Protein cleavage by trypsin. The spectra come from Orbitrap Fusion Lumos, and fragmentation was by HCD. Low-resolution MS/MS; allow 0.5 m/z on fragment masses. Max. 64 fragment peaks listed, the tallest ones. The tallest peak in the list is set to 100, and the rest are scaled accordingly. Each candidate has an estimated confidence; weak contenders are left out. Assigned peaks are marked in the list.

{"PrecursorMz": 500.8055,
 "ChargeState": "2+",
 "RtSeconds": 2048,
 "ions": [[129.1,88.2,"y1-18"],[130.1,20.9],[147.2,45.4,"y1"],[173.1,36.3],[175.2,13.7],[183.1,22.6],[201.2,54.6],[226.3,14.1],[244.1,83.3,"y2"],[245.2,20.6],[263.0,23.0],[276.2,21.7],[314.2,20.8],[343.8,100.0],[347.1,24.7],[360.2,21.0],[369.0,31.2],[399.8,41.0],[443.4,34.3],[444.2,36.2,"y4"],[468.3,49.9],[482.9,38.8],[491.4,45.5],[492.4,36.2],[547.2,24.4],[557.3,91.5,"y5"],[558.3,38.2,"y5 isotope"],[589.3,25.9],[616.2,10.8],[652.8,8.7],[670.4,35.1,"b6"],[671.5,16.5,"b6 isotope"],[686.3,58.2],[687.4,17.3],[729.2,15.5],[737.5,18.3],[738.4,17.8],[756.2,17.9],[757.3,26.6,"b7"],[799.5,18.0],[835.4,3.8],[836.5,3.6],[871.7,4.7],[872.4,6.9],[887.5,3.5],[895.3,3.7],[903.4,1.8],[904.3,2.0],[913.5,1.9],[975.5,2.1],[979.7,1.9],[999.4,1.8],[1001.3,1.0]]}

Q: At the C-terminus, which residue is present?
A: Lysine, K.

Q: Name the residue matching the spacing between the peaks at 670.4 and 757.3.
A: The gap is 86.9, which matches serine (S), residue mass 87.0.

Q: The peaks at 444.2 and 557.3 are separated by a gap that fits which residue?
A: Taking the difference yields 113.1, in agreement with leucine or isoleucine (L/I), residue mass 113.1.

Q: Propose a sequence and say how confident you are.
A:
1. VKESLISPK (high, 95%)

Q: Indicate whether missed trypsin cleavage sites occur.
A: The peptide has 1, after K2.